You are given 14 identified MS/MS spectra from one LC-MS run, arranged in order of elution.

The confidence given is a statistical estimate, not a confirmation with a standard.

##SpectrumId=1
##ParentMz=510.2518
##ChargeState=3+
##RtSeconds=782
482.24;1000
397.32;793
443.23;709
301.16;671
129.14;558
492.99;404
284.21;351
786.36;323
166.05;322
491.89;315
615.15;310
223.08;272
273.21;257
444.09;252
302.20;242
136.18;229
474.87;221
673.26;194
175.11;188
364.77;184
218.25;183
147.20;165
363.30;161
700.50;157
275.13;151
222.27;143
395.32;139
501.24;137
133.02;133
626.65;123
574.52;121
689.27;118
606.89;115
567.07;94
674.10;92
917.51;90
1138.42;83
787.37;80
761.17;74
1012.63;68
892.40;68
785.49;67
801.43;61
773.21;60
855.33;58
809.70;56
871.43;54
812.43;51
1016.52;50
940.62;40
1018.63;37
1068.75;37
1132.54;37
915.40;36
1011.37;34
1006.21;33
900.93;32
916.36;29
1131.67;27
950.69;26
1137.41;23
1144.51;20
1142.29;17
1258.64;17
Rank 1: YHPDTNKDDPKAK, probability 99%
Formula: C66H101N19O23; Error: +1.2 ppm; Matched intensity: 38%; Protein's organism: Homo sapiens
Fragment ions:
* 129.14 = y1-H2O+
* 136.18 = imm(Y)
* 147.20 = y1+
* 218.25 = y2+
* 222.27 = y4++
* 273.21 = a2+
* 301.16 = b2+
* 364.77 = b6++
* 395.32 = b10+++
* 443.23 = y4+
* 444.09 = y4+ isotope
* 615.15 = y11++
* 673.26 = y6+
* 674.10 = y6+ isotope
* 801.43 = y7+
* 915.40 = y8+
* 1016.52 = y9+
* 1131.67 = y10+

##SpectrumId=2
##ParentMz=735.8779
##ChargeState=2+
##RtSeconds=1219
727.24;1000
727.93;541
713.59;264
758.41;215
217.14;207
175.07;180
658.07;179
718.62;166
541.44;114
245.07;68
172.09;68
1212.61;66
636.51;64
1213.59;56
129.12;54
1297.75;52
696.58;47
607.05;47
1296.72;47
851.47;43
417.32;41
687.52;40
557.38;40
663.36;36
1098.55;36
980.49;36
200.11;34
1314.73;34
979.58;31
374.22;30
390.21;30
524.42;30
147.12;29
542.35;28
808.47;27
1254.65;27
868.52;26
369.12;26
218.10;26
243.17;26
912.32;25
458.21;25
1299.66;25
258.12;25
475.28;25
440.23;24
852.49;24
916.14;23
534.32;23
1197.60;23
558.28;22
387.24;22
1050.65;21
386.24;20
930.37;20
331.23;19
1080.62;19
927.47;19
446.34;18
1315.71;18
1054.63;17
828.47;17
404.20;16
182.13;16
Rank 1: QACTAQTPEPLRR, probability 90%
Protein's organism: Homo sapiens
Fragment ions:
* 172.09 = a2+
* 175.07 = y1+
* 182.13 = b2-H2O+
* 200.11 = b2+
* 331.23 = y2+
* 386.24 = b4-H2O+
* 387.24 = b4-NH3+
* 404.20 = b4+
* 458.21 = b5-NH3+
* 475.28 = b5+
* 524.42 = y4-NH3+
* 534.32 = y9++
* 541.44 = y4+
* 542.35 = y4+ isotope
* 636.51 = y11++
* 727.24 = parent-H2O++
* 851.47 = y7-NH3+
* 852.49 = y7-NH3+ isotope
* 868.52 = y7+
* 912.32 = b9-H2O+
* 930.37 = b9+
* 979.58 = y8-NH3+
* 1050.65 = y9-NH3+
* 1254.65 = y11-NH3+
* 1296.72 = b12+

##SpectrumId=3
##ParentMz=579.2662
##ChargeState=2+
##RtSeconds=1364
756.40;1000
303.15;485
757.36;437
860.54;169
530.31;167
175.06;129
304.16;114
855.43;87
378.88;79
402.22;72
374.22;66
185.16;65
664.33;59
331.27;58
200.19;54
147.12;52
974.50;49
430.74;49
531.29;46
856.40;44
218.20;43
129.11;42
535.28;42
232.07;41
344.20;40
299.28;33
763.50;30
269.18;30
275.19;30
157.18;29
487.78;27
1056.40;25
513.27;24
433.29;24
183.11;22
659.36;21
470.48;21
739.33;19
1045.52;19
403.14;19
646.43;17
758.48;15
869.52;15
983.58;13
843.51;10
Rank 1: ACQVPEPEER, probability 90%
Protein's organism: Homo sapiens
Fragment ions:
* 147.12 = a2+
* 175.06 = b2+ or y1+
* 275.19 = a3+
* 303.15 = b3+
* 304.16 = y2+
* 374.22 = a4+
* 378.88 = y6++
* 402.22 = b4+
* 403.14 = b4+ isotope
* 433.29 = y3+
* 513.27 = y4-NH3+
* 530.31 = y4+
* 531.29 = y4+ isotope
* 659.36 = y5+
* 739.33 = y6-NH3+
* 756.40 = y6+
* 757.36 = y6+ isotope
* 855.43 = y7+
* 856.40 = y7+ isotope

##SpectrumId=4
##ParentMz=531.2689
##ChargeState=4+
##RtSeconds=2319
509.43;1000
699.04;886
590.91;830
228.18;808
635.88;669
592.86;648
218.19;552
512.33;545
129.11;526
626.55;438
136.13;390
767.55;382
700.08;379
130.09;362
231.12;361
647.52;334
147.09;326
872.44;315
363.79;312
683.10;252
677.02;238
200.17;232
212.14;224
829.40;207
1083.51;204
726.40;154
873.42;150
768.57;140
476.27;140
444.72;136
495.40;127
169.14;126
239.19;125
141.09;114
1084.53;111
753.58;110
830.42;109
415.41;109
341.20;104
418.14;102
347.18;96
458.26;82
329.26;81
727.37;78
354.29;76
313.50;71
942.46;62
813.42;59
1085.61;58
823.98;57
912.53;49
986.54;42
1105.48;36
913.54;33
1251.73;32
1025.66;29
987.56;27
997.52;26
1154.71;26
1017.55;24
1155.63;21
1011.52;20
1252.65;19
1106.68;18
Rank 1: RRQNVAYEYLCHLEEAK, probability 90%
Protein's organism: Homo sapiens
Fragment ions:
* 129.11 = a1+ or y1-H2O+
* 136.13 = imm(Y)
* 147.09 = y1+
* 200.17 = y2-H2O+
* 218.19 = y2+
* 329.26 = y3-H2O+
* 347.18 = y3+
* 415.41 = y7++
* 444.72 = b7++
* 458.26 = y4-H2O+
* 476.27 = y4+
* 509.43 = b8++
* 512.33 = b12+++
* 590.91 = b9++
* 592.86 = b14+++
* 635.88 = b15+++
* 647.52 = b10++
* 699.04 = b11++
* 726.40 = y6+
* 727.37 = y6+ isotope
* 767.55 = b12++
* 823.98 = b13++
* 829.40 = y7+
* 830.42 = y7+ isotope
* 942.46 = y8+
* 1017.55 = b8+
* 1105.48 = y9+

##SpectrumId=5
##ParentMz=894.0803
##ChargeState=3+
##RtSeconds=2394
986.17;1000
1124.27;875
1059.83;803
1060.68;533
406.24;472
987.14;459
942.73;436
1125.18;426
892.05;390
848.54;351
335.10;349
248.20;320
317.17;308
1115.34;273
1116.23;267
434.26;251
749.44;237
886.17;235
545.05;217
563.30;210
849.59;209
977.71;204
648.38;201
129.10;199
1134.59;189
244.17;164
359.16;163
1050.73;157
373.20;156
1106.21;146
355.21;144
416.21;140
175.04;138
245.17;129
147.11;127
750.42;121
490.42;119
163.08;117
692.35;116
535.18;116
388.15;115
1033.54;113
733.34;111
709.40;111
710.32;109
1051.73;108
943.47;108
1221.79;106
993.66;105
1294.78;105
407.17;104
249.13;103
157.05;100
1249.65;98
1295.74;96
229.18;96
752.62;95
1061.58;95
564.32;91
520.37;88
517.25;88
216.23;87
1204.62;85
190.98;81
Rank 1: SCSGVEFSTSGSSNTDTGKVTGTLETK, probability 90%
Protein's organism: Homo sapiens
Fragment ions:
* 129.10 = y1-H2O+
* 147.11 = y1+
* 163.08 = a2+
* 190.98 = b2+
* 248.20 = y2+
* 317.17 = b4-H2O+
* 335.10 = b4+
* 406.24 = a5+
* 416.21 = b5-H2O+
* 434.26 = b5+
* 490.42 = y4+
* 563.30 = b6+
* 564.32 = b6+ isotope
* 648.38 = y6+
* 692.35 = b7-H2O+
* 733.34 = y14++
* 749.44 = y7+
* 750.42 = y7+ isotope
* 848.54 = y8+
* 849.59 = y8+ isotope
* 892.05 = y18++
* 942.73 = y19++
* 986.17 = y20++
* 1033.54 = y10+
* 1050.73 = y21-H2O++
* 1059.83 = y21++
* 1124.27 = y22++
* 1134.59 = y11+
* 1249.65 = y12+

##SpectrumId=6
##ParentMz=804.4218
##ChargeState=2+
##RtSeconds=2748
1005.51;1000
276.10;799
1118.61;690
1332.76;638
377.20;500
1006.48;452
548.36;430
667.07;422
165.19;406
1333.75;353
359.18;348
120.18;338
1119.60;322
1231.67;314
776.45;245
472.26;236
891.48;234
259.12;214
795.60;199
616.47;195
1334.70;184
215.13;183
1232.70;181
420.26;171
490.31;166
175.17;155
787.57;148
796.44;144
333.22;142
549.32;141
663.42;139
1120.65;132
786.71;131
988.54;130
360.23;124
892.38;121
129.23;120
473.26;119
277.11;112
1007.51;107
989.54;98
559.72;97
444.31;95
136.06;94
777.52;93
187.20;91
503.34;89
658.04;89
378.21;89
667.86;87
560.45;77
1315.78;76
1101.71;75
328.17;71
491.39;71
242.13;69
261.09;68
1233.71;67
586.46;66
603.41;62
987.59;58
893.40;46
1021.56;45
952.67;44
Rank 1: FQTLINDLDKSTGR, probability 99%
Formula: C69H114N20O24; Error: -1.5 ppm; Matched intensity: 77%; Protein's organism: Homo sapiens
Fragment ions:
* 175.17 = y1+
* 215.13 = y2-NH3+
* 259.12 = b2-NH3+
* 276.10 = b2+
* 333.22 = y3+
* 359.18 = b3-H2O+
* 377.20 = b3+
* 378.21 = b3+ isotope
* 420.26 = y4+
* 472.26 = b4-H2O+
* 490.31 = b4+
* 491.39 = b4+ isotope
* 503.34 = y9++
* 548.36 = y5+
* 549.32 = y5+ isotope
* 586.46 = b5-NH3+
* 603.41 = b5+
* 616.47 = y11++
* 658.04 = y12-H2O++
* 663.42 = y6+
* 667.07 = y12++
* 776.45 = y7+
* 777.52 = y7+ isotope
* 795.60 = parent-H2O++
* 891.48 = y8+
* 892.38 = y8+ isotope
* 987.59 = y9-H2O+
* 988.54 = y9-NH3+
* 989.54 = y9-NH3+ isotope
* 1005.51 = y9+
* 1006.48 = y9+ isotope
* 1101.71 = y10-NH3+
* 1118.61 = y10+
* 1119.60 = y10+ isotope
* 1231.67 = y11+
* 1232.70 = y11+ isotope
* 1315.78 = y12-NH3+
* 1332.76 = y12+
* 1333.75 = y12+ isotope

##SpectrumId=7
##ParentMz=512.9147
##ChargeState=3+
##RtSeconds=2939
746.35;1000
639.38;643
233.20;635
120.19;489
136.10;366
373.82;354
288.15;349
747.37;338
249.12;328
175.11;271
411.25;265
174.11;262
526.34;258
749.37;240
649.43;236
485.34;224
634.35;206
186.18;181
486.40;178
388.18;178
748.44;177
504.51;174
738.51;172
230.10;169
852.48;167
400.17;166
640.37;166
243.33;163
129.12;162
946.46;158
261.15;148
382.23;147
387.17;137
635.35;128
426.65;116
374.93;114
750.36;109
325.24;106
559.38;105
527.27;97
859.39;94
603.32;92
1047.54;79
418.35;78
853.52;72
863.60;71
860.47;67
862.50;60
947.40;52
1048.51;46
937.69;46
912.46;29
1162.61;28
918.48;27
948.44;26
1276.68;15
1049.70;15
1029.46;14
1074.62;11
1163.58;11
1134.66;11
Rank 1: FLNDTSLPHSCFR, probability 90%
Protein's organism: Homo sapiens
Fragment ions:
* 120.19 = imm(F)
* 175.11 = y1+
* 233.20 = a2+
* 261.15 = b2+
* 325.24 = y5++
* 373.82 = y6++
* 387.17 = b7-H2O++
* 504.51 = b9-H2O++
* 649.43 = y5+
* 746.35 = y6+
* 747.37 = y6+ isotope
* 859.39 = y7+
* 860.47 = y7+ isotope
* 946.46 = y8+
* 947.40 = y8+ isotope
* 1047.54 = y9+
* 1048.51 = y9+ isotope
* 1162.61 = y10+
* 1163.58 = y10+ isotope
* 1276.68 = y11+

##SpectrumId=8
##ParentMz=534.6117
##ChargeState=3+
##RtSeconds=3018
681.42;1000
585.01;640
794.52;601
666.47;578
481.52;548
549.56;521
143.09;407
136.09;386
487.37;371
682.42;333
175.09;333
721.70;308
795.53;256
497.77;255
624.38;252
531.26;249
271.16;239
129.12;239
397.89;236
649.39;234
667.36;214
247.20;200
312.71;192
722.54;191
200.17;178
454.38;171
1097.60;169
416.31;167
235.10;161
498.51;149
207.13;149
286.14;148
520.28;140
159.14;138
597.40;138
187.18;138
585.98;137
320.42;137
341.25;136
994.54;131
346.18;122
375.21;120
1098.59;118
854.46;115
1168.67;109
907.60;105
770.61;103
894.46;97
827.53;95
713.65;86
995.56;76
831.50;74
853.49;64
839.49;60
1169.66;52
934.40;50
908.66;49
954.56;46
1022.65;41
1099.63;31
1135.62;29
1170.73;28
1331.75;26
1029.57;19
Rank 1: AAQYACSLLGHALQR, probability 90%
Protein's organism: Homo sapiens
Fragment ions:
* 136.09 = imm(Y)
* 143.09 = b2+
* 175.09 = y1+
* 271.16 = b3+
* 286.14 = y2-NH3+
* 312.71 = y5++
* 341.25 = y6++
* 397.89 = y7++
* 416.31 = y3+
* 454.38 = y8++
* 487.37 = y4+
* 497.77 = y9++
* 549.56 = y10++
* 585.01 = y11++
* 624.38 = y5+
* 666.47 = y12++
* 681.42 = y6+
* 682.42 = y6+ isotope
* 794.52 = y7+
* 795.53 = y7+ isotope
* 907.60 = y8+
* 908.66 = y8+ isotope
* 994.54 = y9+
* 995.56 = y9+ isotope
* 1097.60 = y10+
* 1098.59 = y10+ isotope
* 1168.67 = y11+
* 1169.66 = y11+ isotope
* 1331.75 = y12+

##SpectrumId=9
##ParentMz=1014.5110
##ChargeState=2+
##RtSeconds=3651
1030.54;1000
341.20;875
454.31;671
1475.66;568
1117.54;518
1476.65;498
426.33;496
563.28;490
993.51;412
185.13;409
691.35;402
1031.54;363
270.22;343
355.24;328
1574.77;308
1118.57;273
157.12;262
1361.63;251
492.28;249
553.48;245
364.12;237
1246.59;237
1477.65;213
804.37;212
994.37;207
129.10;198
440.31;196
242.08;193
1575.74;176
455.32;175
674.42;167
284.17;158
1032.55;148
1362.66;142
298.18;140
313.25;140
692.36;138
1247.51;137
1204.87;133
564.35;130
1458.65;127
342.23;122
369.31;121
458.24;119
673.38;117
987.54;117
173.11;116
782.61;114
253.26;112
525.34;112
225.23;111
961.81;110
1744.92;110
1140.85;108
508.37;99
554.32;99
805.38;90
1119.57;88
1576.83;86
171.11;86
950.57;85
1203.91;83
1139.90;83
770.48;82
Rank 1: ALVGLVNDESPEIQAQCNK, probability 90%
Protein's organism: Homo sapiens
Fragment ions:
* 129.10 = y1-H2O+
* 157.12 = a2+
* 185.13 = b2+
* 284.17 = b3+
* 313.25 = a4+
* 341.20 = b4+
* 364.12 = y3+
* 426.33 = a5+
* 454.31 = b5+
* 455.32 = b5+ isotope
* 492.28 = y4+
* 525.34 = a6+
* 553.48 = b6+
* 554.32 = b6+ isotope
* 563.28 = y5+
* 564.35 = y5+ isotope
* 673.38 = y6-H2O+
* 691.35 = y6+
* 692.36 = y6+ isotope
* 804.37 = y7+
* 805.38 = y7+ isotope
* 1030.54 = y9+
* 1031.54 = y9+ isotope
* 1117.54 = y10+
* 1118.57 = y10+ isotope
* 1246.59 = y11+
* 1247.51 = y11+ isotope
* 1361.63 = y12+
* 1362.66 = y12+ isotope
* 1458.65 = y13-NH3+
* 1475.66 = y13+
* 1476.65 = y13+ isotope
* 1574.77 = y14+
* 1575.74 = y14+ isotope
* 1744.92 = y16+

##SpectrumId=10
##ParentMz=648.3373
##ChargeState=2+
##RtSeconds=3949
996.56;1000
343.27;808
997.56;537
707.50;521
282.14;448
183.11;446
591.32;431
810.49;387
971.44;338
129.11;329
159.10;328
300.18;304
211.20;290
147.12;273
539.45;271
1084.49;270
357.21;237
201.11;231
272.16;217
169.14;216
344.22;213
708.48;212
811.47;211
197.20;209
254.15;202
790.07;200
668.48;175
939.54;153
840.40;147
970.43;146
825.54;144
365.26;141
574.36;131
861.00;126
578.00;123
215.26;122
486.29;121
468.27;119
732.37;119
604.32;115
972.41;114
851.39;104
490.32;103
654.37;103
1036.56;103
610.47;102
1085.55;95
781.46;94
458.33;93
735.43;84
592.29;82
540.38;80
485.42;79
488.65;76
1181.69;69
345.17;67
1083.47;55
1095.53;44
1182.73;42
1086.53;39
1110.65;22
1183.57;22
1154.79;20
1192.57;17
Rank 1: [+42.0106]-ASVGECPAPVPVK, probability 90%
Protein's organism: Homo sapiens
Fragment ions:
* 129.11 = y1-H2O+
* 147.12 = y1+
* 183.11 = b2-H2O+
* 201.11 = b2+
* 272.16 = a3+
* 282.14 = b3-H2O+
* 300.18 = b3+
* 343.27 = y3+
* 357.21 = b4+
* 458.33 = a5+
* 468.27 = b5-H2O+
* 486.29 = b5+
* 539.45 = y5+
* 540.38 = y5+ isotope
* 610.47 = y6+
* 707.50 = y7+
* 708.48 = y7+ isotope
* 810.49 = y8+
* 811.47 = y8+ isotope
* 939.54 = y9+
* 996.56 = y10+
* 997.56 = y10+ isotope
* 1095.53 = y11+

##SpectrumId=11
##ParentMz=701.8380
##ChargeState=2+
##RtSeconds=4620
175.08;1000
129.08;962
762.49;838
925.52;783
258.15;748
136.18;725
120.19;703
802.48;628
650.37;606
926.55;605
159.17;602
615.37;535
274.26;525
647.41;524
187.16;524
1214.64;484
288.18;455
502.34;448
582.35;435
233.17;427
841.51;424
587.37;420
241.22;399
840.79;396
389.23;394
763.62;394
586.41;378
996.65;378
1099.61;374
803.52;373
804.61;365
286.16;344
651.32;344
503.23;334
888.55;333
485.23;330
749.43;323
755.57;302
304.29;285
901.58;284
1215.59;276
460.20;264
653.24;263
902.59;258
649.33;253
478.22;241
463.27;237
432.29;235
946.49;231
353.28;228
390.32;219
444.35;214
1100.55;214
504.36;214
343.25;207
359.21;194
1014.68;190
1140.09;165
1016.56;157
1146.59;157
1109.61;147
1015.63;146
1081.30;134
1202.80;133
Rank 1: TSDCAYFILVDR, probability 90%
Protein's organism: Homo sapiens
Fragment ions:
* 120.19 = imm(F)
* 136.18 = imm(Y)
* 175.08 = y1+
* 286.16 = b3-H2O+
* 304.29 = b3+
* 389.23 = y3+
* 460.20 = b5-H2O+
* 463.27 = y7++
* 478.22 = b5+
* 502.34 = y4+
* 615.37 = y5+
* 762.49 = y6+
* 763.62 = y6+ isotope
* 925.52 = y7+
* 996.65 = y8+
* 1099.61 = y9+
* 1100.55 = y9+ isotope
* 1214.64 = y10+
* 1215.59 = y10+ isotope

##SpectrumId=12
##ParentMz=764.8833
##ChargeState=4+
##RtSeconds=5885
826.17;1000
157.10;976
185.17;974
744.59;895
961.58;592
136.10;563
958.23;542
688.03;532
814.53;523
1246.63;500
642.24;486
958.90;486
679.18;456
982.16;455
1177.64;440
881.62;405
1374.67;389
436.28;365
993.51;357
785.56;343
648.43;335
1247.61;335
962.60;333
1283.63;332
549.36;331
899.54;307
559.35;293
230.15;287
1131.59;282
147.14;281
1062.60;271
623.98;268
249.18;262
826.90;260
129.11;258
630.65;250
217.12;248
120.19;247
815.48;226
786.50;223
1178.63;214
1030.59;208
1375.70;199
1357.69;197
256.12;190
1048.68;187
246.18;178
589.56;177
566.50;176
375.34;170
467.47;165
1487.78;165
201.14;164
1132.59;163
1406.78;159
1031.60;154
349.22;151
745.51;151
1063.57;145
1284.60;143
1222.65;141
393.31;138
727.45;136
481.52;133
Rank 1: LAAFRPSAFTDTQYLQDTMNHVLSCVK, probability 90%
Protein's organism: Homo sapiens
Fragment ions:
* 120.19 = imm(F)
* 129.11 = y1-H2O+
* 136.10 = imm(Y)
* 147.14 = y1+
* 157.10 = a2+
* 185.17 = b2+
* 246.18 = y2+
* 256.12 = b3+
* 349.22 = y3+
* 375.34 = a4+
* 393.31 = y7++
* 436.28 = y4+
* 481.52 = b9++
* 549.36 = y5+
* 559.35 = b5+
* 566.50 = y10++
* 589.56 = b11++
* 623.98 = y11++
* 648.43 = y6+
* 688.03 = y12++
* 744.59 = y13++
* 785.56 = y7+ or b14++
* 814.53 = b8+
* 815.48 = b8+ isotope
* 826.17 = y14++
* 899.54 = y8+
* 958.23 = y25+++
* 961.58 = b9+
* 962.60 = b9+ isotope
* 982.16 = y26+++
* 1030.59 = y9+
* 1031.60 = y9+ isotope
* 1048.68 = y18++
* 1062.60 = b10+
* 1063.57 = b10+ isotope
* 1131.59 = y10+
* 1132.59 = y10+ isotope
* 1177.64 = b11+
* 1178.63 = b11+ isotope
* 1246.63 = y11+
* 1247.61 = y11+ isotope
* 1357.69 = y12-NH3+
* 1374.67 = y12+
* 1375.70 = y12+ isotope
* 1406.78 = b13+
* 1487.78 = y13+

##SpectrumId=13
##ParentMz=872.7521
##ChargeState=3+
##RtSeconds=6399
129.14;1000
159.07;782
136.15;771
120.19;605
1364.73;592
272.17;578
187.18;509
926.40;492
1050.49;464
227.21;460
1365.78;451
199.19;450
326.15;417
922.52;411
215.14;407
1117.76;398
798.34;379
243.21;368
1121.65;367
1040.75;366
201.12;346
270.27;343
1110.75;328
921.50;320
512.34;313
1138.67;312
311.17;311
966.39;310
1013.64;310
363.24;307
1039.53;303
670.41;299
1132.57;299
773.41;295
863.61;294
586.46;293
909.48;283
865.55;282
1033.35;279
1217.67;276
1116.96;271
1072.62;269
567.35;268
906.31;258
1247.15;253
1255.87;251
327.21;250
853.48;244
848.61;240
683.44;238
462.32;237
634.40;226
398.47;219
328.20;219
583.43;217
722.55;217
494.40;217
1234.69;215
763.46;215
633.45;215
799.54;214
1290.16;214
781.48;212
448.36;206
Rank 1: NTFVGTPFWMAPEVIQQSAYDSK, probability 99%
Formula: C120H174N28O36S; Error: -0.8 ppm; Matched intensity: 35%; Protein's organism: Homo sapiens
Fragment ions:
* 120.19 = imm(F)
* 129.14 = y1-H2O+
* 136.15 = imm(Y)
* 159.07 = imm(W)
* 363.24 = b3+
* 462.32 = b4+
* 512.34 = y4+
* 583.43 = y5+
* 634.40 = y11++
* 670.41 = y6+
* 798.34 = y7+
* 926.40 = y8+
* 1039.53 = y9+
* 1050.49 = b9+
* 1138.67 = y10+
* 1364.73 = y12+
* 1365.78 = y12+ isotope

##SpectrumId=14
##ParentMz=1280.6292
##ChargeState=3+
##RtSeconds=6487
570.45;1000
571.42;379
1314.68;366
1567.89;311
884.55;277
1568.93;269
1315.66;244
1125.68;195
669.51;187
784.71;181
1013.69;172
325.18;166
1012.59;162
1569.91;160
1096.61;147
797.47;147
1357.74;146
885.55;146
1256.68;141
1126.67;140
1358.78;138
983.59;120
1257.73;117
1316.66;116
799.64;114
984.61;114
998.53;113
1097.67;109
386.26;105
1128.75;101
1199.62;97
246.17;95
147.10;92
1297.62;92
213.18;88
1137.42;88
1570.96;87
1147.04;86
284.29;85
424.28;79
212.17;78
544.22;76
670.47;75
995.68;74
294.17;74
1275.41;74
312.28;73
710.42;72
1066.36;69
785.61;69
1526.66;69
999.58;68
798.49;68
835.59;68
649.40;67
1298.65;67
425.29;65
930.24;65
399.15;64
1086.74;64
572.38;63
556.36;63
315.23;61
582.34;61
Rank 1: QTRPVQSWLCDPDAMEQGETPLTMLQSQVPNIVK, probability 90%
Protein's organism: Homo sapiens
Fragment ions:
* 147.10 = y1+
* 212.17 = b2-H2O+
* 213.18 = b2-NH3+
* 246.17 = y2+
* 386.26 = b3+
* 570.45 = y5+
* 571.42 = y5+ isotope
* 582.34 = b5+
* 669.51 = y6+
* 670.47 = y6+ isotope
* 710.42 = b6+
* 784.71 = y14++
* 797.47 = y7+ or b7+
* 799.64 = b14++
* 884.55 = y8+
* 885.55 = y8+ isotope
* 983.59 = b8+
* 995.68 = y9-NH3+
* 1012.59 = y9+
* 1086.74 = b19++
* 1096.61 = b9+
* 1097.67 = b9+ isotope
* 1125.68 = y10+
* 1126.67 = y10+ isotope
* 1137.42 = b20++
* 1199.62 = b10+
* 1256.68 = y11+
* 1257.73 = y11+ isotope
* 1297.62 = b11-NH3+
* 1298.65 = b11-NH3+ isotope
* 1314.68 = b11+
* 1315.66 = b11+ isotope
* 1357.74 = y12+
* 1358.78 = y12+ isotope
* 1526.66 = b13+
* 1567.89 = y14+
* 1568.93 = y14+ isotope

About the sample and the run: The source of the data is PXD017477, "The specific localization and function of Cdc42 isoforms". Species sampled: Homo sapiens. GFP-Trap pull-down from transfected HEK cell lysates, on-bead trypsin/LysC digestion, C18 StageTip desalting; nanoLC C18 50 cm, 100 min gradient, Orbitrap Fusion with HCD and ion-trap MS/MS; Sequest HT/Proteome Discoverer search results (.msf). Digestion enzyme: trypsin. Instrument: Orbitrap Fusion, HCD. MS2 resolution: low (0.5 m/z tolerance).